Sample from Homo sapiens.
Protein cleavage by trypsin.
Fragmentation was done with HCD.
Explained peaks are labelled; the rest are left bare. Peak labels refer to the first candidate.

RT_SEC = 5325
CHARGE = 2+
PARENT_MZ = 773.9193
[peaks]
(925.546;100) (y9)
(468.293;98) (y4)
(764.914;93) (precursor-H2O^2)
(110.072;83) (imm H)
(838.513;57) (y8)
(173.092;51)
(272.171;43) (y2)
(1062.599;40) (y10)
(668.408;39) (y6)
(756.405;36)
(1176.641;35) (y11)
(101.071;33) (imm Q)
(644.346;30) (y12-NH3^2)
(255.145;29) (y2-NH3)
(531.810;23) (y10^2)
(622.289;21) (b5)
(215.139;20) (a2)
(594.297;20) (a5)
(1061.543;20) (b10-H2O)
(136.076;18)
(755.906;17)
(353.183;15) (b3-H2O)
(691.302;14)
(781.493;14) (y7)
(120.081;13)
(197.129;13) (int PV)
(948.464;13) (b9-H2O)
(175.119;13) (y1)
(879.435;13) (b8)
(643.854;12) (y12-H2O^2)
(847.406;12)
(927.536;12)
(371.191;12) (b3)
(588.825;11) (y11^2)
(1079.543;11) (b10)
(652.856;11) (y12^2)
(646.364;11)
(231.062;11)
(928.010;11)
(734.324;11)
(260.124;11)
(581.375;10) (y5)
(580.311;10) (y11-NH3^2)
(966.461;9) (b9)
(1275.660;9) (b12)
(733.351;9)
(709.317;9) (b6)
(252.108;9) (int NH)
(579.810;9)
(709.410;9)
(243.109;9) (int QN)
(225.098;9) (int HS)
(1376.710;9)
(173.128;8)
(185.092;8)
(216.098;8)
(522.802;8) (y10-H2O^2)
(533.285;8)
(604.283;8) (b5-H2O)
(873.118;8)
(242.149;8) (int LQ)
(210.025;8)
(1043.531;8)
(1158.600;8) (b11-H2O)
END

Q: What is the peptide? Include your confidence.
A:
1) ELQNHSGLSIPVPR 99%